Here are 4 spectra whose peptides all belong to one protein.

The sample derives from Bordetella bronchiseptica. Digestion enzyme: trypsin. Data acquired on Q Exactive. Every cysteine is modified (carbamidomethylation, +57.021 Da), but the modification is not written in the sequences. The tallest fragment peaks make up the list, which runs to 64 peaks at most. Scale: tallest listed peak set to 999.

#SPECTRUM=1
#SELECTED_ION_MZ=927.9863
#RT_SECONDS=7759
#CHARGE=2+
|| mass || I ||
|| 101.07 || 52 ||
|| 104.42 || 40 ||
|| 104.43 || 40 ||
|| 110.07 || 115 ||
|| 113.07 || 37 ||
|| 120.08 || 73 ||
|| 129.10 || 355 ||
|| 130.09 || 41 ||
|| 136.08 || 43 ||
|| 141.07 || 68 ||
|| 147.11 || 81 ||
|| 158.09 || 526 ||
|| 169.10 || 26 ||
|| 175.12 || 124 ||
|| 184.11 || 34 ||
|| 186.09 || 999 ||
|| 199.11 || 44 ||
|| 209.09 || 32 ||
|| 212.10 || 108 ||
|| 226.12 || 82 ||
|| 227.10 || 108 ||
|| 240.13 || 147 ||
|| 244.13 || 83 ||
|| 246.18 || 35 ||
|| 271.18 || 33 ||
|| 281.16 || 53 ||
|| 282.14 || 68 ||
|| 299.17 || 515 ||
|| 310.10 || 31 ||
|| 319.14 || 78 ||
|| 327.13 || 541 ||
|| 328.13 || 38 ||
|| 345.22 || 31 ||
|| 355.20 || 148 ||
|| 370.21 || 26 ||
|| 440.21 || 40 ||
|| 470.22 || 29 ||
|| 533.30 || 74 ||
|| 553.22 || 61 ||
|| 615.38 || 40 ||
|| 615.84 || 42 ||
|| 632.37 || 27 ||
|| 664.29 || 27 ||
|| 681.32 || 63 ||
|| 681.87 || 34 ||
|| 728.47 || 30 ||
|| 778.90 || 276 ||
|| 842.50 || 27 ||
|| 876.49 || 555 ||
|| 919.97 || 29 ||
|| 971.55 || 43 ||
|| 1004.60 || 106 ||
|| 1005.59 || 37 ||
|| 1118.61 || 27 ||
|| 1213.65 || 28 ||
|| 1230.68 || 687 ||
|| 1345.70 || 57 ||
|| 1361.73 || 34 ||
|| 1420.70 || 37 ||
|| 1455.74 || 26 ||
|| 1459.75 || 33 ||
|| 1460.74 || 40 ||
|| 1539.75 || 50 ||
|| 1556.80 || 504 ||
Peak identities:
  175.12 y1 +R
  345.22 y3 +GI
  533.30 y5 +TS
  632.37 y6 +V
  876.49 y8 +PF
  1004.60 y9 +K
  1230.68 y11 +PE
  615.84 y11 2+
  1345.70 y12 +D
  1459.75 y13 +N
  1556.80 y14 +P
  778.90 y14 2+
  186.09 b2 +NA
  299.17 b3 +I
  1213.65 y11-NH3
  1539.75 y14-NH3
  281.16 b3-H2O
  282.14 b3-NH3
  158.09 a2
  271.18 a3
  184.11 PN-CO internal
  199.11 PE-CO internal
  209.09 PE-H2O internal
  212.10 PN internal
  227.10 PE internal
  327.13 PND internal
  355.20 PEK internal
  440.21 IPND internal
  470.22 DPEK internal
  553.22 PNDPE internal
  681.32 PNDPEK internal
  120.08 F immonium
  1460.74 y13 isotope
Best hit: NAIPNDPEKPFVTSGIR 0.99

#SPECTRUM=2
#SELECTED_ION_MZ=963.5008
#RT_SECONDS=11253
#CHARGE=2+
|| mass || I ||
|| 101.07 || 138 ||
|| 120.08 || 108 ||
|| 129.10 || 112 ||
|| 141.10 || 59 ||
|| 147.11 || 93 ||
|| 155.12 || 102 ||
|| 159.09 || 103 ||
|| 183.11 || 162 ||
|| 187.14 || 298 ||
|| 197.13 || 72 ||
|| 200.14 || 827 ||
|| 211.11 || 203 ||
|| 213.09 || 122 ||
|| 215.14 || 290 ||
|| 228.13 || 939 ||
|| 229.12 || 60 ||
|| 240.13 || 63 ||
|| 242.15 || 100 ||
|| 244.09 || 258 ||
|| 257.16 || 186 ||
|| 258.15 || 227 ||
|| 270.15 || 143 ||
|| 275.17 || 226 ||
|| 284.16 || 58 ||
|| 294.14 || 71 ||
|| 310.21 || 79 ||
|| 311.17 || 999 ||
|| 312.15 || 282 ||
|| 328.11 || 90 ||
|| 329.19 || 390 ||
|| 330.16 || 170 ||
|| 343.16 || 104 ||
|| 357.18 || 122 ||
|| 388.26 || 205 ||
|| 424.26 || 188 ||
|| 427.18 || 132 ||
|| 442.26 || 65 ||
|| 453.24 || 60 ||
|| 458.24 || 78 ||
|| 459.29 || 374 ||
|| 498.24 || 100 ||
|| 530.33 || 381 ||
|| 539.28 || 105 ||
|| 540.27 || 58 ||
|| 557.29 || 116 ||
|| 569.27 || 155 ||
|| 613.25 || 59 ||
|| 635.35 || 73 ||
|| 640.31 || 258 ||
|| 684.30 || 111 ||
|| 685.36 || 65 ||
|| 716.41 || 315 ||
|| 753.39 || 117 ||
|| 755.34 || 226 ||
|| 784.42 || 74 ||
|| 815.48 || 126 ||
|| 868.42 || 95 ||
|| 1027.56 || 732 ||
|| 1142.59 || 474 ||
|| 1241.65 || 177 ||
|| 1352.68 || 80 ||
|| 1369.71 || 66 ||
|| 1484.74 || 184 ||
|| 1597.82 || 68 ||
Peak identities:
  147.11 y1 +K
  275.17 y2 +Q
  388.26 y3 +I
  459.29 y4 +A
  530.33 y5 +A
  716.41 y6 +W
  815.48 y7 +V
  1027.56 y9 +PD
  1142.59 y10 +D
  1241.65 y11 +V
  1369.71 y12 +Q
  1484.74 y13 +D
  1597.82 y14 +L
  228.13 b2 +NL
  329.19 b3 +T
  557.29 b5 +LD
  685.36 b6 +Q
  784.42 b7 +V
  129.10 y1-H2O
  257.16 y2-H2O
  258.15 y2-NH3
  1352.68 y12-NH3
  211.11 b2-NH3
  311.17 b3-H2O
  312.15 b3-NH3
  424.26 b4-H2O
  539.28 b5-H2O
  540.27 b5-NH3
  200.14 a2
  187.14 LT-CO internal
  197.13 LT-H2O internal
  213.09 DP internal
  215.14 LT internal
  229.12 LD internal
  242.15 IQ internal
  244.09 DQ internal
  328.11 DPD internal
  330.16 TLD internal
  343.16 DQV internal
  357.18 LDQ internal
  427.18 VDPD internal
  498.24 PDVW internal
  569.27 PDVWA internal
  640.31 PDVWAA internal
  101.07 Q immonium
  159.09 W immonium
Best hit: NLTLDQVDPDVWAAIQK 0.99

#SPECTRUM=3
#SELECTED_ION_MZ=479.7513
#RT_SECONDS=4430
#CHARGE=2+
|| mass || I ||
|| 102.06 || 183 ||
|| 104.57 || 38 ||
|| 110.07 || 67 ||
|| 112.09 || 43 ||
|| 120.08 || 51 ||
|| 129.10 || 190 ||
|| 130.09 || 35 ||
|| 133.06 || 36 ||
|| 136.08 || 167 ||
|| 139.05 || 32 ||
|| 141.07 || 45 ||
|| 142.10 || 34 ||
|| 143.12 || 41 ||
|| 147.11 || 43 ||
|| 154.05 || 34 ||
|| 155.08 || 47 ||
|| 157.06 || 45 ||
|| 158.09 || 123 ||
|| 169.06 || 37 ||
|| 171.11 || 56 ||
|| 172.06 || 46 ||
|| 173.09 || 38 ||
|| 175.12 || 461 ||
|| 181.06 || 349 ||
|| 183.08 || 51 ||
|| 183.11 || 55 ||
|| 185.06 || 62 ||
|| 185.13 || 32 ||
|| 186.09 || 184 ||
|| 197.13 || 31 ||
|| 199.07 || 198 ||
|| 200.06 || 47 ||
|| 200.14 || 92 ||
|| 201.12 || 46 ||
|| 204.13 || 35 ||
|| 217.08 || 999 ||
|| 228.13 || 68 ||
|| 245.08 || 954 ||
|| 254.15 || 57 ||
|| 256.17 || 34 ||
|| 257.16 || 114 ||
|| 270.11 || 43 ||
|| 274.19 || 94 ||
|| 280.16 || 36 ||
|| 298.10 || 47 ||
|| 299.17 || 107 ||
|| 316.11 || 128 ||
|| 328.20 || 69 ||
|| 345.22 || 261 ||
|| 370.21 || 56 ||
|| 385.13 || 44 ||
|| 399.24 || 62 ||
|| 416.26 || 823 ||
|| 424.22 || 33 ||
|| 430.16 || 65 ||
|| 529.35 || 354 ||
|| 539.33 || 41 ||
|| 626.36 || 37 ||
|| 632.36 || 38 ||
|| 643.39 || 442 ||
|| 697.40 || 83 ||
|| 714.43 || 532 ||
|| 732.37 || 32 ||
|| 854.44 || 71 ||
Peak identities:
  175.12 y1 +R
  274.19 y2 +V
  345.22 y3 +A
  416.26 y4 +A
  529.35 y5 +I
  643.39 y6 +N
  714.43 y7 +A
  245.08 b2 +DE
  316.11 b3 +A
  430.16 b4 +N
  158.09 y1-NH3
  257.16 y2-NH3
  328.20 y3-NH3
  399.24 y4-NH3
  626.36 y6-NH3
  697.40 y7-NH3
  298.10 b3-H2O
  217.08 a2
  143.12 AV-CO internal
  171.11 AV internal
  185.13 IA internal
  186.09 AN internal
  200.14 NI-CO internal
  228.13 NI internal
  256.17 IAA internal
  299.17 ANI internal
  370.21 ANIA internal
  102.06 E immonium
  112.09 R-NH3 immonium
Best hit: DEANIAAVR 0.99

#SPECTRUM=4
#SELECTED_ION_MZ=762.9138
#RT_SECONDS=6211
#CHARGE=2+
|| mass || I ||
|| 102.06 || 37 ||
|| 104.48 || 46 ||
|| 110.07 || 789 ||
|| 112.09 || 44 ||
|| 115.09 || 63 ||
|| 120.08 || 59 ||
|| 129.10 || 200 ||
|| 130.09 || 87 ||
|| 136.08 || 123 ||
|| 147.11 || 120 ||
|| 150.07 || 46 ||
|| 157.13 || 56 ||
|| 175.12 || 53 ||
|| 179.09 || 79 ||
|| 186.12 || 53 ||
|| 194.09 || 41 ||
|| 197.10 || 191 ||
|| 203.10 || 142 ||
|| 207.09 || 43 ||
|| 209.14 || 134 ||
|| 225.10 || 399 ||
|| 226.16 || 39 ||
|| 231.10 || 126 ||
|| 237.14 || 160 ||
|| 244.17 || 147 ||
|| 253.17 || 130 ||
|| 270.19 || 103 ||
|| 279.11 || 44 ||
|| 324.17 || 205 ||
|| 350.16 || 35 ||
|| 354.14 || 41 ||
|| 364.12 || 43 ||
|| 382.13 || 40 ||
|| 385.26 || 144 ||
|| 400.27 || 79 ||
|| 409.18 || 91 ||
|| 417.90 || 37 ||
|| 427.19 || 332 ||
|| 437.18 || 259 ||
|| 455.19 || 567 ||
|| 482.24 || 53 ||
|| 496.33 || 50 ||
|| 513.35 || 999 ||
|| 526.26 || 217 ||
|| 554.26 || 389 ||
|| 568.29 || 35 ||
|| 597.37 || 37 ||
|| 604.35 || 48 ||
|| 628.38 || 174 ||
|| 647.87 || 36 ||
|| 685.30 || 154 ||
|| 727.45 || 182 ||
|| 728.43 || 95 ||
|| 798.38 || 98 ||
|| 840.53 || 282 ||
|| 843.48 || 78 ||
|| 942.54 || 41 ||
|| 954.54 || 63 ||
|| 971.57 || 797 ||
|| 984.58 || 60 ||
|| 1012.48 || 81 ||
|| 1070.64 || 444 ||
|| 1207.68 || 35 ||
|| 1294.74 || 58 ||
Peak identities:
  147.11 y1 +K
  244.17 y2 +P
  400.27 y3 +R
  513.35 y4 +L
  628.38 y5 +D
  727.45 y6 +V
  840.53 y7 +L
  971.57 y8 +M
  1070.64 y9 +V
  604.35 y10 2+ +H
  1294.74 y11 +S
  647.87 y11 2+
  231.10 b2 +TE
  455.19 b4 +SH
  554.26 b5 +V
  685.30 b6 +M
  798.38 b7 +L
  1012.48 b9 +VD
  129.10 y1-H2O
  130.09 y1-NH3
  226.16 y2-H2O
  496.33 y4-NH3
  954.54 y8-NH3
  437.18 b4-H2O
  203.10 a2
  427.19 a4
  526.26 a5
  197.10 SH-CO internal
  207.09 SH-H2O internal
  209.14 HV-CO internal
  225.10 SH internal
  237.14 HV internal
  270.19 LR internal
  324.17 SHV internal
  354.14 ESH internal
  102.06 E immonium
  110.07 H immonium
  112.09 R-NH3 immonium
Best hit: TESHVMLVDLRPK 0.99

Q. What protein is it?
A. Serine hydroxymethyltransferase 2 (glyA2, Q7WFD2).

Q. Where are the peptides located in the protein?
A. NLTLDQVDPDVWAAIQK (5-21), TESHVMLVDLRPK (311-323), NAIPNDPEKPFVTSGIR (344-360), DEANIAAVR (392-400).

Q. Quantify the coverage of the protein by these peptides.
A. 56 out of 415 residues (13%).